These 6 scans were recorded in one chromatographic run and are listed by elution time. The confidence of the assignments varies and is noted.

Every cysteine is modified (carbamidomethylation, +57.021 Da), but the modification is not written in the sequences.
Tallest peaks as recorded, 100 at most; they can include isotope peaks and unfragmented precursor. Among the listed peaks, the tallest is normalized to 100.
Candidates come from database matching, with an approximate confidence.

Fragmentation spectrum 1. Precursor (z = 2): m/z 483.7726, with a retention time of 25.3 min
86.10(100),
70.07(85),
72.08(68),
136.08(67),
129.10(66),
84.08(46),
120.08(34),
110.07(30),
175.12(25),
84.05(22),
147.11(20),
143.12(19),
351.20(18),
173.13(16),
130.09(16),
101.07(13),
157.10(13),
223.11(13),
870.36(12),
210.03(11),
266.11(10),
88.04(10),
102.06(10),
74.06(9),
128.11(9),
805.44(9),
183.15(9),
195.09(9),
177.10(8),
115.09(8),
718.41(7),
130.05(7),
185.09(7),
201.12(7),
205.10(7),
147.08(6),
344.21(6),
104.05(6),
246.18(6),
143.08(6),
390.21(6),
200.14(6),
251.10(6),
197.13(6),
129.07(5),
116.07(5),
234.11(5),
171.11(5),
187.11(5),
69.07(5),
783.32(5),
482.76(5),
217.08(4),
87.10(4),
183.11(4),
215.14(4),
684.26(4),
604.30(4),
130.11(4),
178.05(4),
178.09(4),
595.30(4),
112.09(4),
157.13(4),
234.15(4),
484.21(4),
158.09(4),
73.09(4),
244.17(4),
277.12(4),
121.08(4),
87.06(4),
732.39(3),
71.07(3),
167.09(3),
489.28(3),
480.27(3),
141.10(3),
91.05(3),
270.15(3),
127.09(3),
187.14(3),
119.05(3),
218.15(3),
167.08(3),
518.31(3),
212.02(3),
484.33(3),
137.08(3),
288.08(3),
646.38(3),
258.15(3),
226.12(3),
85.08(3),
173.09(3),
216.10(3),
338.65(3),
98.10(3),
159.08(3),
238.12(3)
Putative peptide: unknown

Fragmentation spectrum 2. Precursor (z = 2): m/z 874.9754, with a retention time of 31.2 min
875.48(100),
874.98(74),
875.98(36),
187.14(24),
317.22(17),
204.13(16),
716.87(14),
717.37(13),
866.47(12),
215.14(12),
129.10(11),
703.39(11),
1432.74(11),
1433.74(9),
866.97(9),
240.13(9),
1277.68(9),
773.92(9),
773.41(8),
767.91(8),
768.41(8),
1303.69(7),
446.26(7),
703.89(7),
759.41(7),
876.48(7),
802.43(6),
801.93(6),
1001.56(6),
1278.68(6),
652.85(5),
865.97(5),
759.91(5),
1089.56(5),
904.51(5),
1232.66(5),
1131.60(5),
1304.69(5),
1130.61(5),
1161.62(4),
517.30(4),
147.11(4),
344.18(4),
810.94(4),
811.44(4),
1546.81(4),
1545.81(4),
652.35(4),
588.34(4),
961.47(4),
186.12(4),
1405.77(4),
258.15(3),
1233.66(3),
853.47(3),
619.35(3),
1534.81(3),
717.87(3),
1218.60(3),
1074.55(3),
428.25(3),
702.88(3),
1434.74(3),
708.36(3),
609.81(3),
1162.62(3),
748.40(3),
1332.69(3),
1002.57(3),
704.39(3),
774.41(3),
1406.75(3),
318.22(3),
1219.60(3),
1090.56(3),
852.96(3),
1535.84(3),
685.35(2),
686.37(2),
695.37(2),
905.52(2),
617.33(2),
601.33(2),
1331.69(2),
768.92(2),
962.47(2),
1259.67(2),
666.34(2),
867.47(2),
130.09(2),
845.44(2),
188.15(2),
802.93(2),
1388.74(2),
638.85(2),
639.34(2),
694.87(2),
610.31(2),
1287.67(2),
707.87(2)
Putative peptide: RTIEKFEKEAAELGK
Match probability: 0.50
Other contenders: something unlisted - 0.50
Annotation: 129.10 (y1-18); 130.09 (y1-17); 147.11 (y1); 186.12 (y2-18); 204.13 (y2); 317.22 (y3); 318.22 (y3 isotope); 344.18 (internal TIE); 428.25 (y4-18); 446.26 (y4); 517.30 (y5); 588.34 (y6); 652.35 (b11^2+); 652.85 (b11^2+ isotope); 707.87 (b12-18^2+); 708.36 (b12-17^2+); 716.87 (b12^2+); 717.37 (b12^2+ isotope); 717.87 (b12^2+ 2nd isotope); 773.41 (b13^2+); 773.92 (b13^2+ isotope); 801.93 (b14^2+); 802.43 (b14^2+ isotope); 802.93 (b14^2+ 2nd isotope); 865.97 (precursor-18^2+); 866.47 (precursor-17^2+); 866.97 (precursor-17^2+ isotope); 867.47 (precursor-17^2+ 2nd isotope); 874.98 (precursor^2+); 875.48 (precursor^2+ isotope); 875.98 (precursor^2+ 2nd isotope); 876.48 (precursor^2+ 3rd isotope); 1161.62 (b9); 1162.62 (b9 isotope); 1232.66 (b10); 1233.66 (b10 isotope); 1303.69 (b11); 1304.69 (b11 isotope); 1432.74 (b12); 1433.74 (b12 isotope); 1434.74 (b12 2nd isotope); 1545.81 (b13); 1546.81 (b13 isotope)

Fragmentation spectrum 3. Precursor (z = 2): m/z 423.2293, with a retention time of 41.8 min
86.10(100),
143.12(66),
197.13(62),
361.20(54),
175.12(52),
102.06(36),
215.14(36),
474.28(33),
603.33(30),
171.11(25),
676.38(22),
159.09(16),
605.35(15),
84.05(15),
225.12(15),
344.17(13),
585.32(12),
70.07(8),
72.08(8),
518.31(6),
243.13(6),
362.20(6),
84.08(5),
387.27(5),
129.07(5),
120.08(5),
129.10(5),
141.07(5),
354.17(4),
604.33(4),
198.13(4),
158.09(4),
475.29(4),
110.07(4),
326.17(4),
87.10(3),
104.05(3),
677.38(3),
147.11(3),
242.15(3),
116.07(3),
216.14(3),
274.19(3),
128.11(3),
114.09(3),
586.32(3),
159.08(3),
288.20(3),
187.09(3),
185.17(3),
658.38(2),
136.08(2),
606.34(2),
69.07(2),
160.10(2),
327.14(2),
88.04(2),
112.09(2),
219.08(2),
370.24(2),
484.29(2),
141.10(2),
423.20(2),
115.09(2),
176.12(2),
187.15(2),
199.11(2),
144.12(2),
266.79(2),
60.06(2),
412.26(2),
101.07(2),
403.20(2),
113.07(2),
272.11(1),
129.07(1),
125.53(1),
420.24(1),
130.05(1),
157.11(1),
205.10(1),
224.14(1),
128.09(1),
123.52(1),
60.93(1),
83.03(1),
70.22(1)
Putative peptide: no reliable match

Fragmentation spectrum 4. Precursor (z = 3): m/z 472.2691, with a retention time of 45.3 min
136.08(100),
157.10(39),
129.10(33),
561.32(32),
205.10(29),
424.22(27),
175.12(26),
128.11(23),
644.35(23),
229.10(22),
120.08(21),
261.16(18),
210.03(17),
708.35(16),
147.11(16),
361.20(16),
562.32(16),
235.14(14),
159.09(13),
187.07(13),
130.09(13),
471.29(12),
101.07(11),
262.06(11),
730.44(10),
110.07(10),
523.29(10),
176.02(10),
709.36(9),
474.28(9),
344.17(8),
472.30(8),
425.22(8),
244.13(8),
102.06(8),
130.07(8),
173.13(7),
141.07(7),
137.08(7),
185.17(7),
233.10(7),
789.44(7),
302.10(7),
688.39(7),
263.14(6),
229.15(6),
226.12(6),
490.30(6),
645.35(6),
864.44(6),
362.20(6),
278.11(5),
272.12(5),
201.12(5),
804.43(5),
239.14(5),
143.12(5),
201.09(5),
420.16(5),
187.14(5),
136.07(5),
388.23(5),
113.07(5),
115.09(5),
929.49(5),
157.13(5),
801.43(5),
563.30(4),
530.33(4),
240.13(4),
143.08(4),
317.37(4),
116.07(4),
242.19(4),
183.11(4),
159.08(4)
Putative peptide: no peptide assigned

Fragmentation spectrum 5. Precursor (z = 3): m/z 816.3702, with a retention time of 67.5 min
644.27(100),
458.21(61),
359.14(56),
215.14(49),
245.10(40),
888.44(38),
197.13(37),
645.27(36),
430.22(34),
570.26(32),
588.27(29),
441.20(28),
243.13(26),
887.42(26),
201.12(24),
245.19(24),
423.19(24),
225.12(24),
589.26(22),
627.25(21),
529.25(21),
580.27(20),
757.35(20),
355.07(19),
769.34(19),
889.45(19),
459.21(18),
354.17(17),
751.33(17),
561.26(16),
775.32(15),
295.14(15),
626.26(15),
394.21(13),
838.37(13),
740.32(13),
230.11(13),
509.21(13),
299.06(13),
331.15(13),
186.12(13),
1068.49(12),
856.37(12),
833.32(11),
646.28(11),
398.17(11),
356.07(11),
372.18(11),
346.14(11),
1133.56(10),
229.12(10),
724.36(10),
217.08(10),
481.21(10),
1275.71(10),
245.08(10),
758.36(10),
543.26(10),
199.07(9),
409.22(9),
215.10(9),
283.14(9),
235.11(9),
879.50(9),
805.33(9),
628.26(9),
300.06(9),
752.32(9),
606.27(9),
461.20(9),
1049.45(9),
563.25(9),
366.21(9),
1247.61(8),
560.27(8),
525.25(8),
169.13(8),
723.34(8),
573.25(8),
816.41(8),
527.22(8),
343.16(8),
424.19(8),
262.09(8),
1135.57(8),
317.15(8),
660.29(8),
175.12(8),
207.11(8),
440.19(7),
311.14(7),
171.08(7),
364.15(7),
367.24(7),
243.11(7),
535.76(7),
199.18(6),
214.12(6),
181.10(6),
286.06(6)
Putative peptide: EIESFYSTQVDEMPM(ox)NVADLI
Match probability: 0.85
Other contenders: something unlisted - 0.15
Annotation: 215.14 (a2); 225.12 (b2-18); 243.13 (b2); 245.19 (y2); 317.15 (internal STQ); 343.16 (internal QVD); 346.14 (internal ESF-18); 354.17 (b3-18); 359.14 (internal PM(ox)N); 364.15 (internal ESF); 372.18 (b3); 398.17 (internal SFY); 441.20 (b4-18); 458.21 (internal PM(ox)NV); 459.21 (internal PM(ox)NV isotope); 529.25 (internal PM(ox)NVA); 588.27 (b5-18); 606.27 (b5); 644.27 (internal PM(ox)NVAD); 645.27 (internal PM(ox)NVAD isotope); 646.28 (internal PM(ox)NVAD 2nd isotope); 751.33 (b6-18); 769.34 (b6); 838.37 (b7-18); 856.37 (b7); 888.44 (y8); 889.45 (y8 isotope)

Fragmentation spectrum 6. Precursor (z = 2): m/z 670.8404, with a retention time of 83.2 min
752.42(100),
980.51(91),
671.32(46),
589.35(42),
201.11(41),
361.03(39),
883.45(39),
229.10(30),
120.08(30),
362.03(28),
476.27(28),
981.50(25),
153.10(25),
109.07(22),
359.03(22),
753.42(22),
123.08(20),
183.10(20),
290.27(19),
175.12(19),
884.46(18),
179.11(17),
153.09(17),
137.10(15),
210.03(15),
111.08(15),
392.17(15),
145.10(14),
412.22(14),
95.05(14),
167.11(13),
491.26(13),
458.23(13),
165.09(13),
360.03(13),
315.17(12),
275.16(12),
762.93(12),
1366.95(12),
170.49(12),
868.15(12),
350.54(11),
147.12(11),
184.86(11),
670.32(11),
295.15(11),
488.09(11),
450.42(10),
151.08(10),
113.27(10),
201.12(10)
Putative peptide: none found

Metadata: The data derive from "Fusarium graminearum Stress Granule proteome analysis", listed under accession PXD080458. Sample from Fusarium graminearum. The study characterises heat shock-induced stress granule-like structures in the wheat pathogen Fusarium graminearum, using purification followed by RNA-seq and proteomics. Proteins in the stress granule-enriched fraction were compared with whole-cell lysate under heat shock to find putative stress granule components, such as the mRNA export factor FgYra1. Digest: trypsin. The peptides were measured on Q Exactive.